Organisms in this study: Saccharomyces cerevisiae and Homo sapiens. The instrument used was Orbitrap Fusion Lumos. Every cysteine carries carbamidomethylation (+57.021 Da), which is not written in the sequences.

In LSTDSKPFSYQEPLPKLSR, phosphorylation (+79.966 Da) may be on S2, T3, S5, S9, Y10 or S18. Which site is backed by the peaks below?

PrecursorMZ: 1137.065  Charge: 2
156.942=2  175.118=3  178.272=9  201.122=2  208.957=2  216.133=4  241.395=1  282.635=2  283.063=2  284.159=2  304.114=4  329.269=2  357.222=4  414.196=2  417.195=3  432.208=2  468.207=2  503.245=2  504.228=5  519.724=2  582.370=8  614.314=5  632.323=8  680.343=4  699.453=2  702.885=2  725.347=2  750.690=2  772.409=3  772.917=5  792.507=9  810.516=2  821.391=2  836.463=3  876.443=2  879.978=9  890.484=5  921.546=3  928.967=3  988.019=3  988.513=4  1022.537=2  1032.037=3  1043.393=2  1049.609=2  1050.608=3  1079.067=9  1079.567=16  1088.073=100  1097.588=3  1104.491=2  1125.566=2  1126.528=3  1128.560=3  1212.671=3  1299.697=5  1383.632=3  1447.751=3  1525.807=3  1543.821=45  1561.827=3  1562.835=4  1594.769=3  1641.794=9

Agreement with y5 at 680.343, y7 at 890.484 and b12 at 1383.632 is found for S18 but not for Y10. Take y5 at 680.343, y7 at 890.484 and b12 at 1383.632: this evidence fits S18 and not S9. b6 at 632.323, y7 at 890.484 and y13 at 1641.794 can be matched with the modification on S18, but not with it on S5. With the modification at S18, the peptide reads LSTDSKPFSYQEPLPKLS[Phospho]R.

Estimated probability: 99%
Fragment matches: 175.118 is y1 | 680.343 is y5 | 890.484 is y7 | 1641.794 is y13 | 821.391 is y13^2 | 928.967 is y15^2 | 201.122 is b2 | 417.195 is b4 | 504.228 is b5 | 632.323 is b6 | 876.443 is b8 | 1126.528 is b10 | 1383.632 is b12 | 357.222 is y3-98 | 582.370 is y5-98 | 792.507 is y7-98 | 921.546 is y8-98 | 1049.609 is y9-98 | 1212.671 is y10-98 | 1299.697 is y11-98 | 1543.821 is y13-98 | 772.409 is y13-98^2 | 836.463 is y14-98^2 | 879.978 is y15-98^2 | 988.019 is y17-98^2 | 284.159 is b3-18 | 614.314 is b6-18 | 1088.073 is prec-98^2 | 1128.560 is prec-17^2 | 216.133 is internal-SK | 304.114 is internal-STD | 432.208 is internal-TDSK | 772.917 is y13-98^2+i | 988.513 is y17-98^2+i | 1050.608 is y9-98+i